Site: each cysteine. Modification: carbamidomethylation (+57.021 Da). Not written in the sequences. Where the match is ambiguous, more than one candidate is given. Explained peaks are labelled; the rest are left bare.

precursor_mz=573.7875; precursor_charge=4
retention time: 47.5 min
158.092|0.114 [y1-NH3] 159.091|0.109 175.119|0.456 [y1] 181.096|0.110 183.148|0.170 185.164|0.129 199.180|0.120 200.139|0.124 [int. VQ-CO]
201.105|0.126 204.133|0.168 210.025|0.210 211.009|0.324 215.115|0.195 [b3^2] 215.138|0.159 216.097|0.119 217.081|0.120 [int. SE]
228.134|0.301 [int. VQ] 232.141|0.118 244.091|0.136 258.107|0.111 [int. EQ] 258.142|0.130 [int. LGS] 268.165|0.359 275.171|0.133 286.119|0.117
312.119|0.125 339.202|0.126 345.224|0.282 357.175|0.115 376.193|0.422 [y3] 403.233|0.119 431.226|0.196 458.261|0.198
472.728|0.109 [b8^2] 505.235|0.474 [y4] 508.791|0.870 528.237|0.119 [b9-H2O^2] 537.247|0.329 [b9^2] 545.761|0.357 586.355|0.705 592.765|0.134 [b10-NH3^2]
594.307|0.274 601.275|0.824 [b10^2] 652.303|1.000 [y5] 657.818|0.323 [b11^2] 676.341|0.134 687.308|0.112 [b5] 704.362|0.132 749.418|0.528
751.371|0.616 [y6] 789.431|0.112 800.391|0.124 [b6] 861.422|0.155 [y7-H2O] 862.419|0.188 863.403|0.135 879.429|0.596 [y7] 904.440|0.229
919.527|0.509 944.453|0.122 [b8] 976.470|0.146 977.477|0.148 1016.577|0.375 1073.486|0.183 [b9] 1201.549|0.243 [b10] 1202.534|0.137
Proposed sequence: KYHEELGSEQLVQVFESNR
Probability: 99%
Theoretical neutral mass: 2291.1182 Da
Matched intensity: 46%
Cleavages seen: 13 of 18
Neutral mass: 2291.121 Da
Residues the ladder does not order: K1-H3, G7-S8, S17-N18

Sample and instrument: Derived from Phaeodactylum tricornutum. Experimental condition: material: cells. Peptides were generated by digestion with trypsin. The peptides were measured on Q Exactive Plus.